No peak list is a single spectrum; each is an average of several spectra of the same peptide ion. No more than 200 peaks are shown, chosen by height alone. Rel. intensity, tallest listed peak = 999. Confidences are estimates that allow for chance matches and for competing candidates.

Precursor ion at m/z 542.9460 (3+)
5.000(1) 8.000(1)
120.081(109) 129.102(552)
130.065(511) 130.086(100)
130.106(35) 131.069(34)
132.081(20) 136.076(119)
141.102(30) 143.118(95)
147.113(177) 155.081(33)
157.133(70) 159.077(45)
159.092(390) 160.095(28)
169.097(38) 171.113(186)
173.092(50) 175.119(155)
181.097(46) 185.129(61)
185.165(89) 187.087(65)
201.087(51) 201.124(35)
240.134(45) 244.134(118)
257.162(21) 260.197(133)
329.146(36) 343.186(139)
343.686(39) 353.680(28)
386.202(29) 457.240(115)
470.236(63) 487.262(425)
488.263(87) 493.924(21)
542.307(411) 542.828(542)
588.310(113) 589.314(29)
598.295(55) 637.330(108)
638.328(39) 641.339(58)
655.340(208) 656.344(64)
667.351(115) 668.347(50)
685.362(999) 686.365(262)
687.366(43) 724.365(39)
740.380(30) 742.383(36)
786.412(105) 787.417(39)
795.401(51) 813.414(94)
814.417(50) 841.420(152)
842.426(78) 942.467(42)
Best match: KQEAPTWTPTPNTR
Confidence: 0.99
Mods: none; Molecular formula: C71H111N21O23; Monoisotopic mass: 1625.8162 Da; Intensity explained: 55%; Protein's organism: Escherichia coli; Residues whose order the peaks leave open: K1-Q2, P5-T6, P11-T13
Peak labels: 120.081 b2-H2O++, 141.102 internal AP-CO, 159.092 imm W, 160.095 imm W isotope, 169.097 internal AP, 173.092 internal EA-CO, 175.119 y1, 201.087 internal EA, 240.134 b2-NH3, 244.134 y4++, 257.162 b2, 329.146 internal QEA, 343.186 y6++, 343.686 y6++ isotope, 386.202 b3, 457.240 b4, 470.236 y4-NH3, 487.262 y4, 488.263 y4 isotope, 588.310 y5, 589.314 y5 isotope, 637.330 b6-H2O, 638.328 b6-H2O isotope, 655.340 b6, 656.344 b6 isotope, 667.351 y6-H2O, 668.347 y6-H2O isotope, 685.362 y6, 686.365 y6 isotope, 687.366 y6 2nd isotope, 786.412 y7, 787.417 y7 isotope, 813.414 a7, 814.417 a7 isotope, 841.420 b7, 842.426 b7 isotope, 942.467 b8

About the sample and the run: The material is from Escherichia coli. Precursors were fragmented using HCD.